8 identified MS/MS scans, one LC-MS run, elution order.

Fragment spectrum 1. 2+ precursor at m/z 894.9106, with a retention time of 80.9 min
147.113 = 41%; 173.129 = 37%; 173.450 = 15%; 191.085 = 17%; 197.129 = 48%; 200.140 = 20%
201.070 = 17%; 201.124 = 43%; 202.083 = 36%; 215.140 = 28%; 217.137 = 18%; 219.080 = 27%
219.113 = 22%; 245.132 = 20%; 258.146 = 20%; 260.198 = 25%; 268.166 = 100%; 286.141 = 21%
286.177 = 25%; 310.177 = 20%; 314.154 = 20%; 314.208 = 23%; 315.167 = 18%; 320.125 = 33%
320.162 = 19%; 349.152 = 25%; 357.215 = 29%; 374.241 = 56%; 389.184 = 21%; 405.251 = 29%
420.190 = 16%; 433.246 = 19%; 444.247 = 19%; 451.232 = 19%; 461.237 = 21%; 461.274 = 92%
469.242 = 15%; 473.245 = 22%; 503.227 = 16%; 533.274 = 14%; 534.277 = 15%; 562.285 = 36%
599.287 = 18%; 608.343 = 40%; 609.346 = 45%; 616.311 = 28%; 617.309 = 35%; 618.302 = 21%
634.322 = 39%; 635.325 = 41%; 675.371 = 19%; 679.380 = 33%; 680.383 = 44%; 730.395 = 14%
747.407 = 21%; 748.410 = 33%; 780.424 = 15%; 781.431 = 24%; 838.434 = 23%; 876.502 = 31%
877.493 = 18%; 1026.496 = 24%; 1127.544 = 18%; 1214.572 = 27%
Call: MSLGDASTGMYLTNAEK
Match confidence: firm, 99%
Protein: Outer membrane autotransporter barrel domain protein (HMPREF0397_0489, D5RBA4)
Marked peaks: 147.113: y1 | 191.085: a2 | 201.070: b2-H2O | 219.080: b2 | 258.146: y2-H2O | 314.154: b3-H2O | 389.184: b4 | 461.237: y4 | 562.285: y5 | 675.371: y6 | 838.434: y7 | 1026.496: y9 | 1127.544: y10 | 1214.572: y11

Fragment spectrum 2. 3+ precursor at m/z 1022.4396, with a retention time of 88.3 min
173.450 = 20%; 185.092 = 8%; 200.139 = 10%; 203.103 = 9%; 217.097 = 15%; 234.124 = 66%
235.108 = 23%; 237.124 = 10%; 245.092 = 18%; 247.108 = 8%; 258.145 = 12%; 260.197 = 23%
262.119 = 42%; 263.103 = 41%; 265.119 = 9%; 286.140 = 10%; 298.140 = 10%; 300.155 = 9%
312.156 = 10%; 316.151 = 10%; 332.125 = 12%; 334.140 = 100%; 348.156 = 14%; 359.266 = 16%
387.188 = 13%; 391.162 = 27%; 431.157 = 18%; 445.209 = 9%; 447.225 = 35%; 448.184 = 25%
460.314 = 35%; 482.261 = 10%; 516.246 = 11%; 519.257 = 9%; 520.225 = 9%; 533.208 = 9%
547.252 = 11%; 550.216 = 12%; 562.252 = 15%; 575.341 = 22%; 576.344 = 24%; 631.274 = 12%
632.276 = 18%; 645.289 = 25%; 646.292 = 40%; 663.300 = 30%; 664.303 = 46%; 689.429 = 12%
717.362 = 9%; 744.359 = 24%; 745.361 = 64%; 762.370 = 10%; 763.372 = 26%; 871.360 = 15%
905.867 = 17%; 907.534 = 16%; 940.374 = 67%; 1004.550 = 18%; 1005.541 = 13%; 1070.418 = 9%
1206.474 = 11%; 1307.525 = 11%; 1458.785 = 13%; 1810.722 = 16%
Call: NFEGVITTYTEPENYTHEPC[Carbamidomethyl]YDEEK
Match confidence: good, 90%
Protein: L-lysine 2,3-aminomutase (kamA, Q8RHX4)
Marked peaks: 203.103: y3²⁺ | 234.124: a2 | 245.092: b2-NH3 | 258.145: y2-H2O | 262.119: b2 | 286.140: internal-EGV | 334.140: internal-FEG | 387.188: y3-H2O | 391.162: b3 | 431.157: b4-NH3 | 448.184: b4 | 519.257: a5 | 520.225: y4 | 547.252: b5 | 744.359: b7-NH3 | 905.867: y14²⁺ | 940.374: y7 | 1206.474: y9 | 1307.525: y10 | 1810.722: y14

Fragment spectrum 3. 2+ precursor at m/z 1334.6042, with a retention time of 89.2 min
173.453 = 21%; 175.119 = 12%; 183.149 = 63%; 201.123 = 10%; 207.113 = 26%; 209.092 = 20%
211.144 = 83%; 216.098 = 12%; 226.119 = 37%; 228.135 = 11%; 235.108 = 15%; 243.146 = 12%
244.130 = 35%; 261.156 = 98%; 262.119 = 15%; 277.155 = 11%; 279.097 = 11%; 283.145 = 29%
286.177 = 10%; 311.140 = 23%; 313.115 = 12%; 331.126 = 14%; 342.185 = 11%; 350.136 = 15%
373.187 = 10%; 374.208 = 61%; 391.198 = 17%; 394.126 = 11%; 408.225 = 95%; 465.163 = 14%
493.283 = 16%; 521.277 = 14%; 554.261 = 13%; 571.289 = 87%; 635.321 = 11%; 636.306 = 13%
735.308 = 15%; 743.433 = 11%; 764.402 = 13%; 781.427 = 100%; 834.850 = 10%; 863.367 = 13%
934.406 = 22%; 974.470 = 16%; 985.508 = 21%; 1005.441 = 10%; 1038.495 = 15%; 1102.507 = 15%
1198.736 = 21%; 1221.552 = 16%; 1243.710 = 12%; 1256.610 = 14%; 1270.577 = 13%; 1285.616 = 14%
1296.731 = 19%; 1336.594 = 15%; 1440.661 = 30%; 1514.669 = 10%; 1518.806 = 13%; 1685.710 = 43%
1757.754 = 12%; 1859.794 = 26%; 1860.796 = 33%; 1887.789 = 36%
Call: AYDDSSLAQYRNEGDAMPLYFNK
Match confidence: good, 90%
Protein: Peptidase S8/S53 domain-containing protein (HMPREF0397_0469, D5RB84)
Marked peaks: 183.149: internal-PL-CO | 201.123: internal-SL | 207.113: a2 | 211.144: internal-PL | 235.108: b2 | 243.146: y2-H2O | 244.130: y2-NH3 | 261.156: y2 | 262.119: internal-FN | 277.155: internal-LY | 279.097: internal-YD | 283.145: internal-YF-CO | 311.140: internal-YF | 342.185: internal-MPL | 350.136: b3 | 374.208: internal-PLY | 391.198: y3-NH3 | 394.126: internal-YDD | 408.225: y3 | 465.163: b4 | 521.277: internal-PLYF | 554.261: y4-NH3 | 571.289: y4 | 635.321: internal-PLYFN | 764.402: y6-NH3 | 781.427: y6 | 834.850: b15-NH3²⁺ | 1270.577: b11 | 1685.710: b15 | 1859.794: a17 | 1860.796: a17+i | 1887.789: b17

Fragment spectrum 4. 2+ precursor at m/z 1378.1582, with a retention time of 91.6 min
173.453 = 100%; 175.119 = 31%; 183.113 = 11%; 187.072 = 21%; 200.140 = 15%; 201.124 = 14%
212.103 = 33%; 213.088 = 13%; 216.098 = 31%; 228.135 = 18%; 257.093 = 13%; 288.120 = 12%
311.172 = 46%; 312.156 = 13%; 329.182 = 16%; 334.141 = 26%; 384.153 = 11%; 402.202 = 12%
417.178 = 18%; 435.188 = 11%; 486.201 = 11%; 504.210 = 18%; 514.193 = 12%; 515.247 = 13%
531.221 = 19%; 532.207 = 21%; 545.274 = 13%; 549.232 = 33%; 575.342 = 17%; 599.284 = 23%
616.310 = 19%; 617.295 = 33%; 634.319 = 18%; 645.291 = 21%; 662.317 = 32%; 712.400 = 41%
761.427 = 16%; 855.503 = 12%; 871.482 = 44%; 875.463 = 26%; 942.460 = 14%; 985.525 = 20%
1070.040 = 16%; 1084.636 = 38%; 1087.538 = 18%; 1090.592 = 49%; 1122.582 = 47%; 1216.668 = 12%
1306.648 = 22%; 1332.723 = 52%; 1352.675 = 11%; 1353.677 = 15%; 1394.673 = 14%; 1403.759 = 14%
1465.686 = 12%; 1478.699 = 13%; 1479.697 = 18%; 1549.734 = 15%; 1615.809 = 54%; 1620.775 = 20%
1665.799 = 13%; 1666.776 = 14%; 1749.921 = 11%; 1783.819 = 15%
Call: FGETNIPNVYAAGDC[Carbamidomethyl]ATVYHSVLEK
Match confidence: firm, 99%
Protein: Pyridine nucleotide-disulfide oxidoreductase (ndh, D5RCL2)
Marked peaks: 288.120: internal-GET | 311.172: internal-PNV | 329.182: internal-TNI | 334.141: b3 | 417.178: b4-H2O | 435.188: b4 | 531.221: b5-H2O | 532.207: b5-NH3 | 545.274: internal-PNVYA | 549.232: b5 | 575.342: y5 | 616.310: internal-PNVYAA | 634.319: a6 | 645.291: b6-NH3 | 662.317: b6 | 712.400: y6 | 875.463: y7 | 1306.648: y11 | 1478.699: y13 | 1479.697: y13+i | 1549.734: y14 | 1620.775: y15

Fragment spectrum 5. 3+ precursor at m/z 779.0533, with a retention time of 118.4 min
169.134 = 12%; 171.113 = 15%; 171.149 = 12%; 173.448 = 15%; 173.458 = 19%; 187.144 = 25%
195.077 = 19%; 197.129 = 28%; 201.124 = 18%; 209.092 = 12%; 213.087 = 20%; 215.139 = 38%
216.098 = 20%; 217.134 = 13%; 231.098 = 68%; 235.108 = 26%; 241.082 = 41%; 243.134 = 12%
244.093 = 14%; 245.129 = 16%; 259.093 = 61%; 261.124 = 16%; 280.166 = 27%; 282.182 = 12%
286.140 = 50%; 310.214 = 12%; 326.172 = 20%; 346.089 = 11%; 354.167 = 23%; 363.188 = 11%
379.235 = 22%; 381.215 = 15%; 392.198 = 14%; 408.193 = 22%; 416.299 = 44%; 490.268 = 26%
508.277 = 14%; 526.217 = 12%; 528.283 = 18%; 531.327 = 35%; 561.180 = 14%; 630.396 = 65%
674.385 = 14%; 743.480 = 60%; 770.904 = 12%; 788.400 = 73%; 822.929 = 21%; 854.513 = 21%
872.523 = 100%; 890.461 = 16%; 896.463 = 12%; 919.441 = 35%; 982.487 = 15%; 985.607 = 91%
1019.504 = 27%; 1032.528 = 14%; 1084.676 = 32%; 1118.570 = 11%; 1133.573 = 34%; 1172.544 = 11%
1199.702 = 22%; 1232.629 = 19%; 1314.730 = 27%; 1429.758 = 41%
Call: EELGDFSQDDDVIEIVDRLK
Match confidence: good, 90%
Protein: Lon protease (lon, Q8RHK0)
Marked peaks: 171.113: internal-LG | 215.139: internal-EL-CO | 216.098: internal-SQ | 231.098: a2 | 235.108: internal-FS | 241.082: b2-H2O | 243.134: internal-EL | 244.093: internal-QD | 259.093: b2 | 286.140: internal-LGD | 346.089: internal-DDD | 354.167: b3-H2O | 416.299: y3 | 526.217: b5-H2O | 531.327: y4 | 630.396: y5 | 743.480: y6 | 770.904: y13-NH3²⁺ | 822.929: y14²⁺ | 854.513: y7-H2O | 872.523: y7 | 896.463: y15²⁺ | 982.487: y17²⁺ | 985.607: y8 | 1084.676: y9 | 1199.702: y10 | 1314.730: y11 | 1429.758: y12
Likely co-fragmented peptide: EPVVTIMPYFFSK/2 at m/z 779.41, with 326.172: b3 | 381.215: y3 | 528.283: y4 | 788.400: y6 | 919.441: y7 | 1032.528: y8 | 1133.573: y9

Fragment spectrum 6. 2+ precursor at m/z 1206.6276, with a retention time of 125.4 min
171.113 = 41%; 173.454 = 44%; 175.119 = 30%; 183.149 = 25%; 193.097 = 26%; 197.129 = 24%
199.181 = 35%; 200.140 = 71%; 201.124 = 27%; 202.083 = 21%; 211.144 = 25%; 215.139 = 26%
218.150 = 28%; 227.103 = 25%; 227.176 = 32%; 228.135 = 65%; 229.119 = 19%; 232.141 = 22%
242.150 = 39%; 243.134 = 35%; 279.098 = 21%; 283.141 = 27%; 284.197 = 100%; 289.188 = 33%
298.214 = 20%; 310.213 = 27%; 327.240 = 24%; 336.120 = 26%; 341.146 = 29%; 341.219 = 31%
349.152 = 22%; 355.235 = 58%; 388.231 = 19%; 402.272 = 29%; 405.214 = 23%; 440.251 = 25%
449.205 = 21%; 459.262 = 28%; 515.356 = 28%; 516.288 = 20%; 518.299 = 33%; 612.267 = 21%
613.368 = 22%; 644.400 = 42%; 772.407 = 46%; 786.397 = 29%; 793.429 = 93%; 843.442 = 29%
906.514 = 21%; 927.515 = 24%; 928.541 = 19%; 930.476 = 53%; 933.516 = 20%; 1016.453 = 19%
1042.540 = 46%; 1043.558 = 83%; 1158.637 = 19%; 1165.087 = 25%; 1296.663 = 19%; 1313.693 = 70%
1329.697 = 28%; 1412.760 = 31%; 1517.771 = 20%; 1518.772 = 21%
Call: GILIAYASMYGNTENAVEILAAK
Match confidence: good, 90%
Protein: Metallo-beta-lactamase domain protein (HMPREF0397_1186, D5RDA1)
Marked peaks: 171.113: b2 | 200.140: y2-H2O | 201.124: y2-NH3 | 218.150: y2 | 284.197: b3 | 289.188: y3 | 402.272: y4 | 515.356: y5 | 613.368: b6-H2O | 644.400: y6 | 928.541: y9 | 1158.637: y11 | 1329.697: y13

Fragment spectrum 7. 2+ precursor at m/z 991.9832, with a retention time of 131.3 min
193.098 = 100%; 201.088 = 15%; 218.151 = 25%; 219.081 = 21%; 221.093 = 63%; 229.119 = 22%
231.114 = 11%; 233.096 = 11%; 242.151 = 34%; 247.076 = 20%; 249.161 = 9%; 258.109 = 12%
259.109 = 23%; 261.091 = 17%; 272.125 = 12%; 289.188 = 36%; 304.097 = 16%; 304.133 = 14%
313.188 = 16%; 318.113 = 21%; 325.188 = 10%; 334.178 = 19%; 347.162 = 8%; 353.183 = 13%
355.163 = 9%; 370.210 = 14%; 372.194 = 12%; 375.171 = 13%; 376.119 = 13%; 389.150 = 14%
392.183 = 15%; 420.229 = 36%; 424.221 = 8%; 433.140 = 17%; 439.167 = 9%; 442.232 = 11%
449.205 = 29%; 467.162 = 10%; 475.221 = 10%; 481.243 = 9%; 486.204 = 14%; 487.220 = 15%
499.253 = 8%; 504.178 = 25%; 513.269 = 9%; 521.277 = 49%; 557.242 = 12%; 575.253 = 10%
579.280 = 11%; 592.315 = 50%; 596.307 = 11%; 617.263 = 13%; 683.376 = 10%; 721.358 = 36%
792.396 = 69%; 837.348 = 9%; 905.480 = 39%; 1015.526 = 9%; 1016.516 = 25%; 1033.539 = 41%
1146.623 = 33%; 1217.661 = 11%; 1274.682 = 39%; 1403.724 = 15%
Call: GYIDMEGAIQIAEATMAAK
Match confidence: firm, 99%
Protein: Glutaconyl-CoA decarboxylase subunit alpha (gcdA, D5RC23)
Marked peaks: 193.098: a2 | 201.088: internal-AE | 218.151: y2 | 219.081: internal-DM-CO | 221.093: b2 | 229.119: internal-ID | 233.096: internal-TM | 242.151: internal-IQ | 247.076: internal-DM | 258.109: internal-EGA | 261.091: internal-ME | 272.125: internal-AEA | 289.188: y3 | 304.133: internal-ATM | 313.188: internal-AIQ | 318.113: internal-MEG | 334.178: b3 | 370.210: internal-GAIQ | 375.171: internal-ATMA | 376.119: internal-DME | 389.150: internal-MEGA | 392.183: internal-YID | 420.229: y4 | 433.140: internal-DMEG | 442.232: internal-QIAE | 449.205: b4 | 521.277: y5 | 592.315: y6 | 721.358: y7 | 792.396: y8 | 837.348: b8 | 905.480: y9 | 1015.526: y10-H2O | 1016.516: y10-NH3 | 1033.539: y10 | 1146.623: y11 | 1217.661: y12 | 1274.682: y13 | 1403.724: y14

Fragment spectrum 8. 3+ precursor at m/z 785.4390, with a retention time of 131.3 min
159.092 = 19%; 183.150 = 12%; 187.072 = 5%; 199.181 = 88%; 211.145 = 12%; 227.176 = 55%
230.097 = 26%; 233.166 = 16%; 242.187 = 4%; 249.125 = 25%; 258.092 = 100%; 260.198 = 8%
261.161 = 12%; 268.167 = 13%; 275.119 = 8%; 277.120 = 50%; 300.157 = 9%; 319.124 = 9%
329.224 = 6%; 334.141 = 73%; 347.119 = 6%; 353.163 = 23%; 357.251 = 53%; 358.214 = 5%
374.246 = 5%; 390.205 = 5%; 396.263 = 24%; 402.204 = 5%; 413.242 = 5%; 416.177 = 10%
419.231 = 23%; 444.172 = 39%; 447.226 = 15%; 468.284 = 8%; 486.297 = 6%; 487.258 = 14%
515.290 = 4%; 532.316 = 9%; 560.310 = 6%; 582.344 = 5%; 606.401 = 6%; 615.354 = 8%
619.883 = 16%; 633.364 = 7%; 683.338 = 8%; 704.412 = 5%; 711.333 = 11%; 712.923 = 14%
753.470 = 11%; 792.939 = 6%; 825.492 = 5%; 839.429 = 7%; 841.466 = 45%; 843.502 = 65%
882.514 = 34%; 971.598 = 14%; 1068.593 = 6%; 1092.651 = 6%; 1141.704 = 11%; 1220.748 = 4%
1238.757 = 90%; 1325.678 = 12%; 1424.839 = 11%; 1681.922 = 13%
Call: ILFEGIPC[Carbamidomethyl]WPGLKPLFEPLK
Match confidence: firm, 99%
Protein: R-phenyllactate dehydratase, medium subunit (fldB, D5RC20)
Marked peaks: 159.092: W immonium | 183.150: internal-IP-CO | 187.072: internal-EG | 199.181: a2 | 211.145: internal-IP | 227.176: b2 | 230.097: internal-PC[Carbamidomethyl]-CO | 233.166: internal-LF-CO | 242.187: y2-H2O | 249.125: internal-FE-CO | 258.092: internal-PC[Carbamidomethyl] | 260.198: y2 | 261.161: internal-LF | 268.167: internal-GIP | 277.120: internal-FE | 300.157: internal-EGI | 319.124: internal-C[Carbamidomethyl]W-CO | 334.141: internal-FEG | 347.119: internal-C[Carbamidomethyl]W | 357.251: y3 | 358.214: internal-PLF | 374.246: b3 | 390.205: internal-LFE | 396.263: internal-PGLK | 444.172: internal-PC[Carbamidomethyl]W | 447.226: internal-LFEG | 468.284: y4-H2O | 486.297: y4 | 487.258: internal-PLFE | 532.316: a5 | 560.310: b5 | 606.401: internal-PGLKPL | 615.354: y5-H2O | 619.883: y11²⁺ | 633.364: y5 | 704.412: y12-NH3²⁺ | 711.333: internal-PC[Carbamidomethyl]WPGL | 712.923: y12²⁺ | 792.939: y13²⁺ | 825.492: y7-H2O | 841.466: y14²⁺ | 843.502: y7 | 971.598: y8 | 1141.704: y10 | 1220.748: y11-H2O | 1238.757: y11 | 1424.839: y12 | 1681.922: y14

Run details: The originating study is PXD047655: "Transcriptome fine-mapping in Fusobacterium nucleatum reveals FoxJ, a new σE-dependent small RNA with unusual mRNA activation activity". This sample is of Fusobacterium nucleatum subsp. nucleatum ATCC 23726 origin. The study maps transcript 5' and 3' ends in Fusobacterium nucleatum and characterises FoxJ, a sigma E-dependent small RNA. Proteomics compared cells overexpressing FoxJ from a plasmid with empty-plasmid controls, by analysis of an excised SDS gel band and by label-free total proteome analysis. The sample: strain: ATCC 23726; material: cells; genome: NZ_CP028109.1. Protein digestion was performed with trypsin. The instrument was Orbitrap Fusion, and the fragmentation method was HCD.